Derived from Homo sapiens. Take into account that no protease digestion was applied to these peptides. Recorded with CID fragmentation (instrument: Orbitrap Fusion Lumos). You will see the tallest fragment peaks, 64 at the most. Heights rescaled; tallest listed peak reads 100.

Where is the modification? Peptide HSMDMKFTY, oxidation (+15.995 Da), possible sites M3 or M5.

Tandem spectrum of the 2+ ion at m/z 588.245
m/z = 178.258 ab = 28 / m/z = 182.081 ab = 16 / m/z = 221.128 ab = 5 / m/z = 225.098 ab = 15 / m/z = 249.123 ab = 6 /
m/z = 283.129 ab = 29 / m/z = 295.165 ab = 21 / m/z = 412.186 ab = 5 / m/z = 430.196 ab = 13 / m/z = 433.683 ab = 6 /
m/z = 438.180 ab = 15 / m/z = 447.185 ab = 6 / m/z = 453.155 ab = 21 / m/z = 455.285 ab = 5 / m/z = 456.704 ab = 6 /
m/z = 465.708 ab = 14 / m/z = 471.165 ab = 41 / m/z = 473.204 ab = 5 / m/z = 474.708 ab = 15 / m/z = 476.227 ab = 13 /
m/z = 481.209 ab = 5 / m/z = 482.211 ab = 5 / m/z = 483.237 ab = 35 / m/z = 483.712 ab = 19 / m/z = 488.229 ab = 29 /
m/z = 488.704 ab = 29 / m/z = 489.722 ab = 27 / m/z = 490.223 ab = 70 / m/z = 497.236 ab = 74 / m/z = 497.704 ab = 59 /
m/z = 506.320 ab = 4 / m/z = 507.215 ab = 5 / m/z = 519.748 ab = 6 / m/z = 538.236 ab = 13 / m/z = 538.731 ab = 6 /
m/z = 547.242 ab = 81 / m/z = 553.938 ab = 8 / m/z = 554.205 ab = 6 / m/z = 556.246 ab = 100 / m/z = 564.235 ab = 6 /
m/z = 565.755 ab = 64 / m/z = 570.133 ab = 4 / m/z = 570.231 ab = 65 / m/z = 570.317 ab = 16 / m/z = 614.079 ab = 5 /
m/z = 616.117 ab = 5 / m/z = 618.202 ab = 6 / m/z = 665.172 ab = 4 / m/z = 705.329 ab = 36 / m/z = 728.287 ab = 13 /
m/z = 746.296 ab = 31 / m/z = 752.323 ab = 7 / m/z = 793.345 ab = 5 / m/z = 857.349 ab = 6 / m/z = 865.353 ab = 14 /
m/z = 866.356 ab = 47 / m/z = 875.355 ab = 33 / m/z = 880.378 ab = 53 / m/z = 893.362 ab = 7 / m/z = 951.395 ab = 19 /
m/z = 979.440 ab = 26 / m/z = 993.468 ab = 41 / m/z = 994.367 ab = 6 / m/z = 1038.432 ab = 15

The modification must be on M5, not on M3, to fit b4+ at 471.165 and y5+ at 705.329. The modification is on M5: HSMDM(+15.99)KFTY.

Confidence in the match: 0.99
Annotated peaks: 182.081 [y1+], 225.098 [b2+], 283.129 [y2+], 412.186 [y3-H2O+], 430.196 [y3+], 438.180 [b7-H2O++], 447.185 [b7++], 453.155 [b4-H2O+], 471.165 [b4+], 488.704 [b8-H2O++], 497.704 [b8++], 538.236 [internal DM(+15.99)KF], 554.205 [b5-CH4SO+], 556.246 [parent-CH4SO++], 618.202 [b5+], 705.329 [y5+], 728.287 [b6-H2O+], 746.296 [b6+], 875.355 [b7-H2O+], 893.362 [b7+], 951.395 [y7+], 1038.432 [y8+]